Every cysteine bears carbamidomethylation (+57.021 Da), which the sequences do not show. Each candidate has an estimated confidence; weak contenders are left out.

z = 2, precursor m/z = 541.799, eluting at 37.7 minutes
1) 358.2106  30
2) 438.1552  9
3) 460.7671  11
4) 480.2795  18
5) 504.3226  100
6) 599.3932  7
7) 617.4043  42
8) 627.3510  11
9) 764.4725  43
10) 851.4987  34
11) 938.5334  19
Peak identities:
  358.2106 internal FLP
  460.7671 y(8)-18(2+)
  504.3226 y(4)
  617.4043 y(5)
  764.4725 y(6)
  851.4987 y(7)
  938.5334 y(8)
Leading candidate: GSSSFLPFIK - firm
Mods: none
Matched intensity: 86%
Bond coverage: 5 of 9
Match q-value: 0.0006
Order not shown by the fragments: G1-S2, P7-K10

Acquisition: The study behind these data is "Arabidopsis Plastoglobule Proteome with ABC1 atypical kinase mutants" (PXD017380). organism=Arabidopsis thaliana. The sample: strain: Col-0; time: 2.5 weeks growth; medium: soil, 16 hour photoperiod. Protease used: trypsin. The experiment used Q Exactive as its mass spectrometer.